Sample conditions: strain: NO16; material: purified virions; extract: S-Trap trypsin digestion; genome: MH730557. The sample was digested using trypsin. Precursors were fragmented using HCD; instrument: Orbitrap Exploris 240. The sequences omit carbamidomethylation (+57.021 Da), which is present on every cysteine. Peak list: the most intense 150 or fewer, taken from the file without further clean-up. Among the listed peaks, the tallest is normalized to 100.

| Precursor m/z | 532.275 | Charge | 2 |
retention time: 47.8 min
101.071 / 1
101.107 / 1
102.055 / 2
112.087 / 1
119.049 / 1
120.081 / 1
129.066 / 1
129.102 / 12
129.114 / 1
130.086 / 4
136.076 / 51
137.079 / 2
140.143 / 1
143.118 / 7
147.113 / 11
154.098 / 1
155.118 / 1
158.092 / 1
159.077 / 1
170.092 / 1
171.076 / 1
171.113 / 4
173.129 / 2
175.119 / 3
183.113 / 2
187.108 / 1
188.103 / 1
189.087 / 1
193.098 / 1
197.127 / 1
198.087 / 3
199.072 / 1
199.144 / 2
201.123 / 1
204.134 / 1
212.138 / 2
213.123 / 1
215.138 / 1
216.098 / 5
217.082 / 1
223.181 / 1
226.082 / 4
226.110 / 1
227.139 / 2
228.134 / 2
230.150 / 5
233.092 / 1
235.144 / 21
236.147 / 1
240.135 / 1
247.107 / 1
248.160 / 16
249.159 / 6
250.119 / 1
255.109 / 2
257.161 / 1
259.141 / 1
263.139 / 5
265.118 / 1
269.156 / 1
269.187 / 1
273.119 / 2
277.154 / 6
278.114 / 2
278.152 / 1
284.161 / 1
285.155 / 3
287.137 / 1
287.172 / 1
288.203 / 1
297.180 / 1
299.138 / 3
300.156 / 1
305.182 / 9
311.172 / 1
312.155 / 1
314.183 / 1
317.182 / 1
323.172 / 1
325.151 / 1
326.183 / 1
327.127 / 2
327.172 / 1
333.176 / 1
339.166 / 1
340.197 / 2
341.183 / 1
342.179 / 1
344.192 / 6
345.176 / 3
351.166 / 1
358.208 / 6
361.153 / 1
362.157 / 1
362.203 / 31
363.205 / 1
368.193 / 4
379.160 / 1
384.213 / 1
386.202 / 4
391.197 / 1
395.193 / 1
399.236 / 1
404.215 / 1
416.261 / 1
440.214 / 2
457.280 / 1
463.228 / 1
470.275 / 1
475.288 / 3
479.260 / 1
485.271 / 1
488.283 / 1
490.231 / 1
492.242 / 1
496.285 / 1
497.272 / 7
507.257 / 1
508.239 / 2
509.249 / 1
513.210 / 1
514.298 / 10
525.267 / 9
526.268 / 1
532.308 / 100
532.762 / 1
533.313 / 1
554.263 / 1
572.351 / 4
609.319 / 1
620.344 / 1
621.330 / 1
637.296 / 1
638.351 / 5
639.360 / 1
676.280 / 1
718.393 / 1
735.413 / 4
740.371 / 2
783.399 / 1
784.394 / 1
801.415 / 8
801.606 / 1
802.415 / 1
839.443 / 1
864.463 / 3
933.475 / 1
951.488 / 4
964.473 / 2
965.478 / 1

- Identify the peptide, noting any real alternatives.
  1. VYYLYNTK (confidence 99%)

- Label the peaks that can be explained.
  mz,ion
101.107,imm. K
129.102,y1-H2O
130.086,y1-NH3
136.076,imm. Y
137.079,imm. Y+i
147.113,y1
188.103,int(NT-CO)
198.087,int(NT-H2O)
216.098,int(NT)
230.150,y2-H2O
235.144,a2
236.147,a2+i
248.160,y2
249.159,int(YL-CO)
250.119,int(YN-CO)
263.139,b2
277.154,int(YL)
278.114,int(YN)
344.192,y3-H2O
345.176,y3-NH3
361.153,int(YNT-H2O)
362.203,y3
363.205,y3+i
379.160,int(YNT)
391.197,int(LYN)
440.214,int(YYL)
492.242,int(LYNT)
507.257,y4-H2O
508.239,y4-NH3
525.267,y4
526.268,y4+i
554.263,int(YLYN)
620.344,y5-H2O
621.330,y5-NH3
638.351,y5
639.360,y5+i
783.399,y6-H2O
801.415,y6
802.415,y6+i
964.473,y7
965.478,y7+i

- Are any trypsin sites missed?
  It has none.

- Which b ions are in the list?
  b2.